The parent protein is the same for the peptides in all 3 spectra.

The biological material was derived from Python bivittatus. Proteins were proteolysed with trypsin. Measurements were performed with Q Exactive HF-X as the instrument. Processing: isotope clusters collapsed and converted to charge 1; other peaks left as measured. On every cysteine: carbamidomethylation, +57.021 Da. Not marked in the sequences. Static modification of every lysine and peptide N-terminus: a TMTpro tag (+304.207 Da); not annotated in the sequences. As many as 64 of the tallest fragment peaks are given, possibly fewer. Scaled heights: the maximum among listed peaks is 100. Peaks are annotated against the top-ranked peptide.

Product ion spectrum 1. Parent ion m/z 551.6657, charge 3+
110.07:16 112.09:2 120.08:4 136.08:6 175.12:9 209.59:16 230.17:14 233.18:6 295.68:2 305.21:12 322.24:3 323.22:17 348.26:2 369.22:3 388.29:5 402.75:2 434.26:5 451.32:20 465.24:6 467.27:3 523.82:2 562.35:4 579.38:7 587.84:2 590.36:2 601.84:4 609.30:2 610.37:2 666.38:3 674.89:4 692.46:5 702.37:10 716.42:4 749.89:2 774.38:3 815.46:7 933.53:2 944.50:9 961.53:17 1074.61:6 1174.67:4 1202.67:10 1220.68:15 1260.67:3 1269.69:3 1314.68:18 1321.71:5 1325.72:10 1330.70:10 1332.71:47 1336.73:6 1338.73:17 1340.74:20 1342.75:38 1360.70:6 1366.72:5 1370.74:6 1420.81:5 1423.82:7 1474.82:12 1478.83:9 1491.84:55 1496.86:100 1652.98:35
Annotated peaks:
- y1, 451.32
- y2, 579.38
- y3, 692.46
- y7 2+, 610.37
- b1, 434.26
- b2, 590.36
- b2 2+, 295.68
- b5, 961.53
- b6, 1074.61
- b7, 1202.67
- b7 2+, 601.84
- b3-NH3, 702.37
- b4-NH3, 815.46
- b5-NH3, 944.50
- a5, 933.53
- a7, 1174.67
- prec, 1652.98
- imm(R-NH3), 112.09
- whole tag, 305.21
Rank 1: ERELELQK
Certainty: almost certain, 99%

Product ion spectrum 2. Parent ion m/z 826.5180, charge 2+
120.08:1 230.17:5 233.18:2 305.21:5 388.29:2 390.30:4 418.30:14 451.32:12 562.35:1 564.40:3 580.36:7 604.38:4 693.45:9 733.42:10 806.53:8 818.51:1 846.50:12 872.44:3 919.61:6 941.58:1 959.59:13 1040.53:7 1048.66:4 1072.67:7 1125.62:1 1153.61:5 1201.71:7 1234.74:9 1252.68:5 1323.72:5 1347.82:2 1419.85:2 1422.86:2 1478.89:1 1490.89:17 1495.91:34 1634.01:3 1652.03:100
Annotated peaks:
- y1, 451.32
- y2, 580.36
- y3, 693.45
- y4, 806.53
- y5, 919.61
- y6, 1048.66
- y7, 1234.74
- b1, 418.30
- b2, 604.38
- b3, 733.42
- b4, 846.50
- b5, 959.59
- b6, 1072.67
- b7, 1201.71
- y2-H2O, 562.35
- b5-H2O, 941.58
- a1, 390.30
- a4, 818.51
- prec, 1652.03
- whole tag, 305.21
Rank 1: LWELLLEK
Certainty: almost certain, 99%

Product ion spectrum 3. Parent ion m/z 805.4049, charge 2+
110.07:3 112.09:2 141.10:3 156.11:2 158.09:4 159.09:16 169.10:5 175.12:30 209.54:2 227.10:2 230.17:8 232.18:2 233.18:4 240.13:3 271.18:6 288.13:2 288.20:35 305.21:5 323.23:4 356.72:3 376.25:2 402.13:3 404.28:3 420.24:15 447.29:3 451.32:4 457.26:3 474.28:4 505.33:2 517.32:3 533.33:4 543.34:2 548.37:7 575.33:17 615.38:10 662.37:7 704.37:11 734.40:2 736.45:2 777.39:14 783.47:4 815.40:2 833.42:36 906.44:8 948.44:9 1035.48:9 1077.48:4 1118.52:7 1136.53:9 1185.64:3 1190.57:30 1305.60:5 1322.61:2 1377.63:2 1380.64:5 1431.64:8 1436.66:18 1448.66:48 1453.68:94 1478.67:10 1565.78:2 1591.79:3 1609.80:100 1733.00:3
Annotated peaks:
- y1, 175.12
- y2, 288.20
- y3, 474.28
- y4, 575.33
- y5, 704.37
- y6, 833.42
- y7, 948.44
- y8, 1077.48
- y9, 1190.57
- b1, 420.24
- b2, 533.33
- b3, 662.37
- b4, 777.39
- b5, 906.44
- b6, 1035.48
- b7, 1136.53
- b8, 1322.61
- y1-NH3, 158.09
- y2-NH3, 271.18
- y3-NH3, 457.26
- y6-H2O, 815.40
- b7-H2O, 1118.52
- a2, 505.33
- prec, 1609.80
- int. TW, 288.13
- imm(R-NH3), 112.09
- imm(W), 159.09
- whole tag, 305.21
Rank 1: DIEDEETWIR
Certainty: almost certain, 99%

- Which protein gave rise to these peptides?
  Spectrin alpha chain, non-erythrocytic 1 (SPTAN1, A0A9F2WB58).